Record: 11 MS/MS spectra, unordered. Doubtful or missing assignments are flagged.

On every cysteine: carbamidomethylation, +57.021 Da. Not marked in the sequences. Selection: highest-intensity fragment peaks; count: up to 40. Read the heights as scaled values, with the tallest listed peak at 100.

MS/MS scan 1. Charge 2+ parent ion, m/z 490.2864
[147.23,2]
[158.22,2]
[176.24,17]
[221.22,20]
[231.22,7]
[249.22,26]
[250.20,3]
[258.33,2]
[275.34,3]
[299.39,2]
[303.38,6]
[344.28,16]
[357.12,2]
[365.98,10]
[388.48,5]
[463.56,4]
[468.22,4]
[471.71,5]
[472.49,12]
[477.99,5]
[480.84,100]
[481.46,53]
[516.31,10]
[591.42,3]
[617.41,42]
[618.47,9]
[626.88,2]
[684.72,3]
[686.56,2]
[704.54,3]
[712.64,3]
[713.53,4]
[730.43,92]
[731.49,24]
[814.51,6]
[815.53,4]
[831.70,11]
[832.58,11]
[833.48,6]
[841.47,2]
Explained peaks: y1 +K at 147.23, y2 +Q at 275.34, y3 +L at 388.48, y4 +Q at 516.31, y5 +T at 617.41, y6 +L at 730.43, y6(2+) at 365.98, y7 +T at 831.70, b2 +FT at 249.22, b5 +LTQ at 591.42, b6 +L at 704.54, y2-NH3 at 258.33, y6-H2O at 712.64, y6-NH3 at 713.53, b2-H2O at 231.22, b3-H2O at 344.28, b6-H2O at 686.56, a2 at 221.22, precursor-H2O(2+) at 480.84, y5 13C at 618.47, y6 13C at 731.49
Leading candidate: FTLTQLQK at M+1
Confidence: almost certain, 99%
Elemental formula: C45H75N11O13 | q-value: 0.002 | Order not shown by the fragments: none

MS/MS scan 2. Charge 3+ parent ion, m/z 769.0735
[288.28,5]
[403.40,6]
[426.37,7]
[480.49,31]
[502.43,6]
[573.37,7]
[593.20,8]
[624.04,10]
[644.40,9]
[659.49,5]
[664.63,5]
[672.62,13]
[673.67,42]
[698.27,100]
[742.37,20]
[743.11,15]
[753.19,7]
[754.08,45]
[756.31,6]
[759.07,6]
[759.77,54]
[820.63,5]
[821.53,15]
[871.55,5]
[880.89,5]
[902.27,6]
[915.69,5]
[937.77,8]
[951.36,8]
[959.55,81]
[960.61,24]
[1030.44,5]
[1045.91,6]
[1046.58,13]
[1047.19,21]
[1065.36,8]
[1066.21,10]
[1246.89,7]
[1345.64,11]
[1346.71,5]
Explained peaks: y2 +IR at 288.28, y3 +D at 403.40, y4 +V at 502.43, y5 +A at 573.37, y6 +A at 644.40, y9 +PFA at 959.55, y9(2+) at 480.49, y14(2+) at 742.37, y17(2+) +SCV at 915.69, y19(2+) +FI at 1045.91, b7 at 821.53, b11(2+) at 624.04, b12 +V at 1345.64, b12(2+) at 673.67, b17(2+) at 902.27, b20(2+) +VDI at 1065.36, y9 13C at 960.61, b12 13C at 1346.71
Leading candidate: TIFISCVPAEQVPFAAAVDIR at M+1
Confidence: almost certain, 99%
Elemental formula: C105H166N26O30S | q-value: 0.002 | Order not shown by the fragments: T1-I2, F3-I4, S5-V7, P8-Q11, P13-A15

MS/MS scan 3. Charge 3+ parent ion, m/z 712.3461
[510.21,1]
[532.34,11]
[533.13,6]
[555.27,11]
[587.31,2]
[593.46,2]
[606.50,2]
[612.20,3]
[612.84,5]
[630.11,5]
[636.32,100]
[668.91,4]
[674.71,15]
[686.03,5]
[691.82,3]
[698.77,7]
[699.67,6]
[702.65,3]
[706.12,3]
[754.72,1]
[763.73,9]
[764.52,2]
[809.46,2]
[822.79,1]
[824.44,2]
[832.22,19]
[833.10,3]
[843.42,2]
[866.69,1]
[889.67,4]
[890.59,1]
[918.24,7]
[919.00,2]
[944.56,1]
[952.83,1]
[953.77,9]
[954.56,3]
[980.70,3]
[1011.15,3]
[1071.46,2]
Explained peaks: y8(2+) at 532.34, y11(2+) +FAD at 698.77, y12(2+) +E at 763.73, y13(2+) +H at 832.22, y14(2+) +D at 889.67, y16(2+) +AG at 953.77, y16(3+) at 636.32, y17(2+) +D at 1011.15, y17(3+) at 674.71, b10 at 1071.46, b17(2+) at 980.70, y4-H2O or y13(3+) at 555.27, precursor-H2O(3+) at 706.12
Leading candidate: LDAGDHEFADFITEELRR at M+1
Confidence: almost certain, 99%
Elemental formula: C93H140N26O32 | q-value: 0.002 | Order not shown by the fragments: A3-G4, F8-D10, F11-R17

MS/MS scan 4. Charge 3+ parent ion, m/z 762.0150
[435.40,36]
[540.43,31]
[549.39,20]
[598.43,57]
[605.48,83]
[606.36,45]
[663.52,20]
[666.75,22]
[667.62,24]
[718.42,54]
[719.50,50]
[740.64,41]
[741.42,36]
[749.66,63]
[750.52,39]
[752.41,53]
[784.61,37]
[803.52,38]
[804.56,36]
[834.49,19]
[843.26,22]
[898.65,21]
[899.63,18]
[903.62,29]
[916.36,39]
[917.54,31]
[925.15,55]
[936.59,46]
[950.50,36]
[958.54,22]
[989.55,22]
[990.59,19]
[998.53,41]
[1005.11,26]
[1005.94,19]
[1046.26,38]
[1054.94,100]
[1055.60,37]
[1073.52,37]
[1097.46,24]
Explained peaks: y3 +FLR at 435.40, y4 +Y at 598.43, y5 +W at 784.61, y7 +SS at 958.54, y8 +D at 1073.52, y10(2+) +FI at 667.62, b8 at 950.50, b9 +F at 1097.46, b9(2+) at 549.39, b11(2+) +ID at 663.52, b14(2+) +SSW at 843.26, b15(2+) +Y at 925.15, b16(2+) +F at 998.53, b17(2+) +L at 1054.94, b14-H2O(2+) at 834.49, b16-H2O(2+) at 989.55
Leading candidate: RETDTMDTFIDSSWYFLR at M+1
Confidence: almost certain, 99%
Elemental formula: C102H147N25O33S | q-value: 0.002 | Order not shown by the fragments: R1-T8

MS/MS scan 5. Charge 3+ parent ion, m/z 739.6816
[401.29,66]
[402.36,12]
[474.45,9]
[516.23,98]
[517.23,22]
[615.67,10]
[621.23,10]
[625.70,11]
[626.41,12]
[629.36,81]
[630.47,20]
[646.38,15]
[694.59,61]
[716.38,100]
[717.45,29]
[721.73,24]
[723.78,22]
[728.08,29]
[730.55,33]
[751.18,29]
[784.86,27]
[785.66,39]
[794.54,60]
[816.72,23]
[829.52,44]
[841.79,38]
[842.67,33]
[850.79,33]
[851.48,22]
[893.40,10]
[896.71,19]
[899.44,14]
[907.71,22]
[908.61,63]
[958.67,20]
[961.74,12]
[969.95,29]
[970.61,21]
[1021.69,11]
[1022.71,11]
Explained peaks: y3 +PER at 401.29, y4 +D at 516.23, y5 +L at 629.36, y6 +S at 716.38, y7 +L at 829.52, y14(2+) at 896.71, y15(2+) +F at 969.95, b10(2+) at 694.59, b11(2+) +L at 751.18, b12(2+) +S at 794.54, b13(2+) +L at 850.79, b14(2+) +D at 908.61, b16(2+) +PE at 1021.69, b14-H2O(2+) at 899.44, y3 13C at 402.36, y4 13C at 517.23, y5 13C at 630.47, y6 13C at 717.45
Leading candidate: YNFDWEKQFELSLDPER at M+1
Confidence: almost certain, 98%
Elemental formula: C102H142N24O32 | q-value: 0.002 | Order not shown by the fragments: Y1-N2, D4-E10, P15-E16

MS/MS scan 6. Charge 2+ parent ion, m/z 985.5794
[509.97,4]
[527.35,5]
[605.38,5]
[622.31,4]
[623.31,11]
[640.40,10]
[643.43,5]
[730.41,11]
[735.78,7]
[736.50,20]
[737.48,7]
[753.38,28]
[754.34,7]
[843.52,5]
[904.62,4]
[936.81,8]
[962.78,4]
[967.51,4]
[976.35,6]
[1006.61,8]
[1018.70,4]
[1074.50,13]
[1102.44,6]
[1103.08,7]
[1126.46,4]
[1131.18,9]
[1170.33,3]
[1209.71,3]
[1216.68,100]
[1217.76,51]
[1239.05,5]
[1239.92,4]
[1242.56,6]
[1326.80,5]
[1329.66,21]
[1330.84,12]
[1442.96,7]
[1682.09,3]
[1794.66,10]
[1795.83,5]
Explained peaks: y5 at 643.43, y6 +S at 730.41, y7 +L at 843.52, y8 +Y at 1006.61, y10 +PL at 1216.68, y11 +L at 1329.66, y12 +L at 1442.96, b5 at 527.35, b6 +L at 640.40, b7 +L at 753.38, b12 at 1326.80, b15 +NQL at 1682.09, b6-H2O at 622.31, b6-NH3 at 623.31, b7-NH3 at 736.50, precursor-H2O(2+) at 976.35, b7-NH3 13C at 737.48, b7 13C at 754.34, y10 13C at 1217.76, y11 13C at 1330.84
Leading candidate: DILNALLPLYLSNQLLR at M+1
Confidence: almost certain, 99%
Elemental formula: C91H153N23O25 | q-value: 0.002 | Order not shown by the fragments: D1-A5, P8-L9, N13-L15, L16-R17

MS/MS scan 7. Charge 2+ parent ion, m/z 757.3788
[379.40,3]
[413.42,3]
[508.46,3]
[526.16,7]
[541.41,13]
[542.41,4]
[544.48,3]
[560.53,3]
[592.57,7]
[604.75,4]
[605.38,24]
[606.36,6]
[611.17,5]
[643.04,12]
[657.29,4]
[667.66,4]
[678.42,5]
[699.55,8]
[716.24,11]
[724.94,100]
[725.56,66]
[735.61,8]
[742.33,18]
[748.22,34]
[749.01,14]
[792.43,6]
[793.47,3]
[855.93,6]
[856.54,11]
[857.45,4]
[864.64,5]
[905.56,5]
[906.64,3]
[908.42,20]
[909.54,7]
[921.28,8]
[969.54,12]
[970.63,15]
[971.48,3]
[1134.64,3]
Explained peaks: y3 +GM[Oxidation]R at 379.40, y4 +E at 508.46, y5 +P at 605.38, y6 +H at 742.33, y7 +N at 856.54, y8 +L at 969.54, y10(2+) +TL at 592.57, y11(2+) +T at 643.04, y12(2+) +I at 699.55, b5 at 544.48, b6 +L at 657.29, b8 +NH at 908.42, b10 +PE at 1134.64, b4-H2O at 413.42, precursor-H2O(2+) at 748.22, y5 13C at 606.36, y7 13C at 857.45, b8 13C at 909.54
Leading candidate: DITTLLNHPEGM[Oxidation]R at M+1
Confidence: almost certain, 99%
Elemental formula: C63H105N19O22S | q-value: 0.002 | Order not shown by the fragments: T4-L5, G11-R13

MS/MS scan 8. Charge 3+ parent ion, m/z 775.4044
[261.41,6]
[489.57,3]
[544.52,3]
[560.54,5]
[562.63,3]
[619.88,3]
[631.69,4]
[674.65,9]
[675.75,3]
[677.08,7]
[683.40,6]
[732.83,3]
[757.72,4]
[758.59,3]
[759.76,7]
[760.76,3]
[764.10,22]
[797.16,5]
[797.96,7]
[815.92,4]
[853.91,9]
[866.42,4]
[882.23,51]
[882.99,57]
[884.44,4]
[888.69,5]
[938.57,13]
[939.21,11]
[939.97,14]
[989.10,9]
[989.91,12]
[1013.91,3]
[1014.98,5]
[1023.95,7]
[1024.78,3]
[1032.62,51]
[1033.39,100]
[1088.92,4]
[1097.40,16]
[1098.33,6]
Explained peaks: y5 at 489.57, y6 +A at 560.54, y7 +A at 631.69, y8 +Q at 759.76, y9 +E at 888.69, y15(2+) at 797.16, y16(2+) +L at 853.91, y17(2+) +G at 882.23, y18(2+) +L at 938.57, y19(2+) +T at 989.10, y20(2+) +S at 1032.62, y21(2+) +E at 1097.40, b2 +ME at 261.41, b5 +STL at 562.63, y8 13C at 760.76
Leading candidate: MESTLGLEIIEVVEQAAIASAK plus a sodium ion in place of a proton (+21.982 Da), site not determined
Confidence: highly likely, 90%

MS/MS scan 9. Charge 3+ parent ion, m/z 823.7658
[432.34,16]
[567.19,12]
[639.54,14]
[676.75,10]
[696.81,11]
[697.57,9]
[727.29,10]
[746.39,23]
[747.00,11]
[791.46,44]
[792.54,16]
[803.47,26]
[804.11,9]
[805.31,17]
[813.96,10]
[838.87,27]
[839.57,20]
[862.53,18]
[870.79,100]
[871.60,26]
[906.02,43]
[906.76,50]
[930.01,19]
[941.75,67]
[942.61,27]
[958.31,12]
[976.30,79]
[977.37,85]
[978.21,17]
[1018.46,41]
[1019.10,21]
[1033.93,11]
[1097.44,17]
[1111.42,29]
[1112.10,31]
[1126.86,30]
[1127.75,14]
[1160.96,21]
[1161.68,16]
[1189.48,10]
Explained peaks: y3 +WVK at 432.34, y6 +PYV at 791.46, y7 +A at 862.53, y8 +N at 976.30, y11 +GGV at 1189.48, y12(2+) +Y at 676.75, b13(2+) at 696.81, b14(2+) +V at 746.39, b15(2+) +N at 803.47, b16(2+) +A at 838.87, b19(2+) +PYV at 1018.46, y6 13C at 792.54
Leading candidate: RELQAVGFDVYGGVNAPYVWVK at M+2
Confidence: almost certain, 99%
Elemental formula: C116H171N29O31 | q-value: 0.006 | Order not shown by the fragments: R1-V10, P17-V19, W20-K22

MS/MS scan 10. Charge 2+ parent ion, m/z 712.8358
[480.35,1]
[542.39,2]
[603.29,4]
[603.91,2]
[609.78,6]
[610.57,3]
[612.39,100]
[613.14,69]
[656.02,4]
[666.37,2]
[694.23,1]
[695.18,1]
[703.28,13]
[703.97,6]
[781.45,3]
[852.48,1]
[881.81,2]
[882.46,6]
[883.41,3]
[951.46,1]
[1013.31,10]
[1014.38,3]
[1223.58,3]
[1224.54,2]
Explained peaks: y4 at 480.35, y6 +AD at 666.37, y7 +D at 781.45, y8 +T at 882.46, y9 +M at 1013.31, y11 +PI at 1223.58, y11(2+) at 612.39, y12(2+) +S at 656.02, b5 at 542.39, y11-H2O(2+) at 603.29, precursor-H2O(2+) at 703.28, y8 13C at 883.41, y9 13C at 1014.38, y11 13C at 1224.54
Leading candidate: LSPIMTDADMAMK at M+1
Confidence: almost certain, 99%
Elemental formula: C59H102N14O20S3 | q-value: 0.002 | Order not shown by the fragments: P3-I4, A8-D9, M10-K13

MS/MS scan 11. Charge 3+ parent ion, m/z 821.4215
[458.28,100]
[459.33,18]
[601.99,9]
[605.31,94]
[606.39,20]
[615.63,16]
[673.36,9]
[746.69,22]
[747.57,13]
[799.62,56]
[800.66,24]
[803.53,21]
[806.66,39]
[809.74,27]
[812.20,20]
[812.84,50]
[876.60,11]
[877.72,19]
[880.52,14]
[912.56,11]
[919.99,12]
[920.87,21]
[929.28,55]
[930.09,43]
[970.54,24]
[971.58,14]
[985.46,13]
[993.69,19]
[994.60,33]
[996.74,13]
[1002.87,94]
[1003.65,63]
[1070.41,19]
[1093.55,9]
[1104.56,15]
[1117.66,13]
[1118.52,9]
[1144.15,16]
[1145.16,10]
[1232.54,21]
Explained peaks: y3 +PWR at 458.28, y4 +F at 605.31, y9 at 1104.56, y10 +Q at 1232.54, y13(2+) +IFI at 803.53, b10 at 970.54, b11 +F at 1117.66, b18(2+) at 929.28, b19(2+) +F at 1002.87, y11(2+) or a7 at 673.36, y3 13C at 459.33, y4 13C at 606.39, b10 13C at 971.58, b11 13C at 1118.52
Leading candidate: LESGKGEVGIFIQGN[Deamidated]NNVFPWR
Confidence: less likely, 30%
Also possible: LESGKGEVGIFIQGNN[Deamidated]NVFPWR (less likely, 30%); LESGKGEVGIFIQGNNN[Deamidated]VFPWR (less likely, 25%)
These differ only in where the modification sits.

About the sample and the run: The study's record names Synechococcus sp. and Picosynechococcus sp. PCC 7002. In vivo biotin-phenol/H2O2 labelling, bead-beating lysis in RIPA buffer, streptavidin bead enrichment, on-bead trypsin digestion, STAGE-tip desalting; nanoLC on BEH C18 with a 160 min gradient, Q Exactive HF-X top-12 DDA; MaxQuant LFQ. The sample was digested using trypsin. Instrument of acquisition: Q Exactive HF-X. Fragment tolerance: 0.5 m/z.